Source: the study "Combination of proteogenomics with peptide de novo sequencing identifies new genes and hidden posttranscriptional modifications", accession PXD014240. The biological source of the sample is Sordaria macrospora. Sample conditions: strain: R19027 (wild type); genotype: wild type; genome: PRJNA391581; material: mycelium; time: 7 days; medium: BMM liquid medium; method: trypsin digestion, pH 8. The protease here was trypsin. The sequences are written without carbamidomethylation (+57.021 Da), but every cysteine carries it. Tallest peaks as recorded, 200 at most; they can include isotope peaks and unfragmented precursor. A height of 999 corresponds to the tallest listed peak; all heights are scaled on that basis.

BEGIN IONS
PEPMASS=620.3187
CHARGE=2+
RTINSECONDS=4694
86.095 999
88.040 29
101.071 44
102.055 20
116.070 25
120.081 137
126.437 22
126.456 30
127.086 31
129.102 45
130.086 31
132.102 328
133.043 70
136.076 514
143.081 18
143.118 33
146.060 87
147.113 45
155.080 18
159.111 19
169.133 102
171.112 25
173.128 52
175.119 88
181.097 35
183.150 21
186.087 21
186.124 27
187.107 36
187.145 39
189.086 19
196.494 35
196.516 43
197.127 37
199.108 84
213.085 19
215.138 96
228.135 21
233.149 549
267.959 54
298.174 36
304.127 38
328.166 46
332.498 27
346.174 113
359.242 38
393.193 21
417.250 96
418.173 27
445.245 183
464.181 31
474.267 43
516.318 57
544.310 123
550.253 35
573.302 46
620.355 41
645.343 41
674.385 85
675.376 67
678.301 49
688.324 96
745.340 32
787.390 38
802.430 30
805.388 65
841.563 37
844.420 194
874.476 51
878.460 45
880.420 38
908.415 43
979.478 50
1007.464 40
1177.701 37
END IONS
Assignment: VPTFVGADGYTL (confident, 99%)
Error: +3.7 ppm | Bonds covered: 8 of 11 | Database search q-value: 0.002 | Cleavage: one end was not made by the enzyme | Order not shown by the fragments: V1-P2, G6-D8
Peak annotations:
y1: 132.10
y2: 233.15
b2: 197.13
b3: 298.17
b4: 445.25
b5: 544.31
b8: 787.39
b9: 844.42
b10: 1007.46
y2-H2O: 215.14
y5-H2O: 550.25
y7-H2O: 678.30
a2: 169.13
a4: 417.25
a5: 516.32
a10: 979.48
internal PT-CO: 171.11
internal PT-H2O: 181.10
internal PT: 199.11
internal VGA: 228.14
internal PTF-H2O: 328.17
internal PTF: 346.17
internal PTFVGA: 573.30
immonium L/I: 86.10
immonium D: 88.04
immonium F: 120.08
immonium Y: 136.08